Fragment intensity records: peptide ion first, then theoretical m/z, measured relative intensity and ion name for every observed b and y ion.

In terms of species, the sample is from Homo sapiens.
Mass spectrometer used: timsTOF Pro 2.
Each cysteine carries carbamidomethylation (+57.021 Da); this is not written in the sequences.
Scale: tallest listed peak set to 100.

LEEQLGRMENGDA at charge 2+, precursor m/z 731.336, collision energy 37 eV
243.134 94 b2+
262.103 66 y3+
372.177 100 b3+
376.146 43 y4+
500.235 69 b4+
505.189 38 y5+
613.319 67 b5+
636.229 47 y6+
670.341 47 b6+
792.331 35 y7+
826.442 42 b7+
849.352 85 y8+
957.482 47 b8+
962.436 90 y9+
1086.525 76 b9+
1090.495 34 y10+
1200.568 37 b10+
1219.537 75 y11+
1257.589 42 b11+
1348.580 54 y12+

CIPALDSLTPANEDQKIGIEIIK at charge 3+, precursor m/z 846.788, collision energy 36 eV
274.122 69 b2+
442.212 29 b4+
502.324 25 y4+
555.296 46 b5+
672.429 47 y6+
700.393 37 y12++
757.355 20 b7+
784.438 58 y14++
785.513 22 y7+
834.962 36 y15++
870.439 46 b8+
891.504 41 y16++
913.608 14 y8+
935.020 58 y17++
971.487 42 b9+
992.534 36 y18++
1041.667 11 y9+
1049.076 46 y19++
1083.541 34 b20++
1084.594 51 y20++
1133.120 100 y21++
1140.083 53 b21++
1156.694 39 y10+
1253.620 6 b12+
1399.779 11 y12+
1567.869 21 y14+

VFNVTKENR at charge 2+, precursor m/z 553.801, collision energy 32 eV
289.162 50 y2+
361.187 41 b3+
418.204 33 y3+
546.299 35 y4+
647.347 47 y5+
746.416 45 y6+
818.441 27 b7+
860.458 100 y7+
1007.527 6 y8+

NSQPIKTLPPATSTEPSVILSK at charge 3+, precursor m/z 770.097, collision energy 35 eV
234.145 36 y2+
330.141 28 b3+
460.313 33 y4+
487.282 53 y9++
538.809 34 b10++
540.278 34 b5+
574.327 11 b11++
581.322 49 y11++
624.851 54 b12++
646.413 34 y6+
668.373 29 b6+
713.893 51 y14++
743.466 100 y7+
769.420 49 b7+
783.412 24 b15++
872.509 29 y8+
882.504 70 b8+
973.556 28 y9+
979.557 4 b9+
990.075 48 y19++
1060.589 41 y10+
1147.647 43 b11+
1161.636 27 y11+
1232.673 11 y12+
1329.726 12 y13+
1426.779 5 y14+

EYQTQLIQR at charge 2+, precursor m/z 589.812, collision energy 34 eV
293.113 22 b2+
303.178 36 y2+
416.262 71 y3+
421.172 21 b3+
529.346 100 y4+
650.278 19 b5+
657.404 39 y5+
758.452 81 y6+
763.362 17 b6+
876.446 47 b7+
886.510 42 y7+

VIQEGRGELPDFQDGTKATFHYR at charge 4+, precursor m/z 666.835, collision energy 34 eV
435.227 100 b8++
470.261 50 b4+
475.241 28 y3+
491.769 59 b9++
540.783 33 y9++
598.296 21 y10++
622.310 59 y4+
662.326 63 y11++
723.357 35 y5+
735.860 73 y12++
793.373 54 y13++
794.394 84 y6+
841.900 53 y14++
869.448 50 b8+
898.442 39 y15++
922.489 65 y7+
982.532 64 b9+
1080.558 55 y9+
1164.074 33 b21++
1195.585 39 y10+
1323.644 35 y11+

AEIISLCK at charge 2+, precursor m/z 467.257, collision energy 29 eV
201.087 45 b2+
307.143 68 y2+
314.171 51 b3+
420.228 61 y3+
507.260 59 y4+
514.287 51 b5+
620.344 89 y5+
733.428 100 y6+
787.402 38 b7+
862.470 49 y7+